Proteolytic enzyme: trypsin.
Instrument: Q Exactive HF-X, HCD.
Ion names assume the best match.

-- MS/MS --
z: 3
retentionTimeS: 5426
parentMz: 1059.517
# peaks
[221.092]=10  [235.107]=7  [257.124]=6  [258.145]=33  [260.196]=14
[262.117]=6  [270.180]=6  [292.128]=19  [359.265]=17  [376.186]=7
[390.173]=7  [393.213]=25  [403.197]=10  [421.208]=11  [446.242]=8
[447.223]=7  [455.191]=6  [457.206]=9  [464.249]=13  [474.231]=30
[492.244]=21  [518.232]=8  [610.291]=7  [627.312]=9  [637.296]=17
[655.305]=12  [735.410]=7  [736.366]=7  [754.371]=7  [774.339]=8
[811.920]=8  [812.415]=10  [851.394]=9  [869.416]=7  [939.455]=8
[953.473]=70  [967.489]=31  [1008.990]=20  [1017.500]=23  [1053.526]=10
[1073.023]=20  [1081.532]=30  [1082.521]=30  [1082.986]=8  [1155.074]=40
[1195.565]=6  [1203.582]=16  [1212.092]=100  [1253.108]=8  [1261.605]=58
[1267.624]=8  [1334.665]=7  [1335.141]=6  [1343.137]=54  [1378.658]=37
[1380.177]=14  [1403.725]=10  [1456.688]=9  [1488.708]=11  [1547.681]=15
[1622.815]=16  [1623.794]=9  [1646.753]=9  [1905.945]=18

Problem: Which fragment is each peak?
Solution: y2 +IK = 260.196, y3 +V = 359.265, y6 +NFD = 735.410, y8 +TM = 967.489, y9 +D = 1082.521, y14 = 1622.815, y14(2+) = 811.920, y15(2+) +D = 869.416, y17 +PA = 1905.945, y17(2+) = 953.473, y18(2+) +Q = 1017.500, y19(2+) +Q = 1081.532, y20(2+) +F = 1155.074, y21(2+) +N = 1212.092, y22(2+) +V = 1261.605, y23(2+) +Y = 1343.137, y24(2+) +A = 1378.658, y26(2+) +GY = 1488.708, b3 +SLG = 258.145, b4 +Y = 421.208, b5 +A = 492.244, b6 +Y = 655.305, b7 +V = 754.371, y18-17(2+) = 1008.990, y19-17(2+) = 1073.023, y21-17(2+) = 1203.582, y22-17(2+) = 1253.108, y23-17(2+) = 1334.665, b4-18 = 403.197, b5-18 = 474.231, b6-18 = 637.296, b7-18 = 736.366, b8-17 = 851.394, a4 = 393.213, a5 = 464.249, a6 = 627.312, prec-18(3+) = 1053.526, GY internal = 221.092, YA internal = 235.107, QQ internal = 257.124, NF internal = 262.117, GYA internal = 292.128, NFQ internal = 390.173, GYAY internal = 455.191, NFQQ internal = 518.232, y14(2+) 13C = 812.415

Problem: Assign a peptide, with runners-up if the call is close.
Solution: SLGYAYVNFQQPADAERALDTMNFDVIK (prob. 0.99)

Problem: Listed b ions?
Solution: b3, b4, b5, b6 and b7.

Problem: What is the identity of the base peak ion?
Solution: Assignment for m/z 1212.092: y21(2+), i.e. the last 21 residues (NFQQPADAERALDTMNFDVIK), charge 2+.

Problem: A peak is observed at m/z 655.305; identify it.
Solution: At m/z 655.305: b6, corresponding to the first 6 residues (SLGYAY), charge 1+.

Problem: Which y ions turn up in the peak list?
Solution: y2, y3, y6, y8, y9, y14, y15, y17, y18, y19, y20, y21, y22, y23, y24 and y26.